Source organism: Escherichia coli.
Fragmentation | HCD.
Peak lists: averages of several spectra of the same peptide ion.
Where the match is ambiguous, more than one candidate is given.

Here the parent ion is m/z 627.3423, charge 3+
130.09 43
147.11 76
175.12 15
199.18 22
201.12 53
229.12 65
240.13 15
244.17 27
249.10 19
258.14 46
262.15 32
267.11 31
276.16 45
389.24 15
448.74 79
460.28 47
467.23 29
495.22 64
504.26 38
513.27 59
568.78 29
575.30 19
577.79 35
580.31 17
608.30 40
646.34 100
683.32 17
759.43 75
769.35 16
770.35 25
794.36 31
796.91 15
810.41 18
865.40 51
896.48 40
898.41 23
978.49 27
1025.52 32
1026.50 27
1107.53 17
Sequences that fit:
1. EKAVAKVEEHIADALEK, 99%
Backbone bonds with an ion: 11 of 16
Source protein: Succinate-semialdehyde dehydrogenase [NADP(+)] GabD (gabD, P25526)
Position in protein: 334-350
Organism: Escherichia coli
Ion assignments: 147.11 -> y1 | 276.16 -> y2 | 389.24 -> y3 | 460.28 -> y4 | 575.30 -> y5 | 646.34 -> y6 | 759.43 -> y7 | 896.48 -> y8 | 448.74 -> y8 2+ | 1025.52 -> y9 | 513.27 -> y9 2+ | 577.79 -> y10 2+ | 258.14 -> b2 | 130.09 -> y1-NH3 | 504.26 -> y9-H2O 2+ | 568.78 -> y10-H2O 2+ | 240.13 -> b2-H2O | 201.12 -> int(VE-CO) | 229.12 -> int(VE) | 249.10 -> int(EH-H2O) | 267.11 -> int(EH) | 495.22 -> int(VEEH)